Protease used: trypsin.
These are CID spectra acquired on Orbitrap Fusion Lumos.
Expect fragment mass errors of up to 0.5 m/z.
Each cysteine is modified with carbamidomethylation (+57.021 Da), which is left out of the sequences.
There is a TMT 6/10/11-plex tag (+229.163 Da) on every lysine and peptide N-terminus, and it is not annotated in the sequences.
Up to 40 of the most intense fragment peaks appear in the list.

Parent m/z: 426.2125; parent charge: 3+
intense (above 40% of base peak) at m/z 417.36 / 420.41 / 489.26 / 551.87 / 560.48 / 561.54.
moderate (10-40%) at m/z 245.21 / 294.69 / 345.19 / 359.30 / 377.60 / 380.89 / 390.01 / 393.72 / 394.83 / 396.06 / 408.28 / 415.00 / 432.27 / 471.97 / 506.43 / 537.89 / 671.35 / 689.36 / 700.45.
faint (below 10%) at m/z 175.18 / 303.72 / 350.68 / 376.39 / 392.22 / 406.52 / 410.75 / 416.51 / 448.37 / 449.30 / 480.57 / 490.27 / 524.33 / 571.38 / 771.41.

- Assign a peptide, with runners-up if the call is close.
  SDREAPGCR
Chance of being right: 99%

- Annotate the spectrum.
  175.18 is y1 | 245.21 is y4++ | 294.69 is b3++ | 345.19 is y6++ | 359.30 is b4++ | 392.22 is y3 | 394.83 is b5++ | 420.41 is p-H2O+++ | 432.27 is b2 | 471.97 is b7++ | 480.57 is y8++ | 489.26 is y4 | 490.27 is y4 iso1 | 551.87 is b8++ | 560.48 is a3 or y5 | 571.38 is b3-NH3 | 689.36 is y6 | 771.41 is b5-NH3

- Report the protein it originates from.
  Vacuolar protein sorting-associated protein 11 homolog (VPS11, Q9H270), residues 579 to 587.

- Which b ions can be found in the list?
  b2, b3, b4, b5, b7 and b8.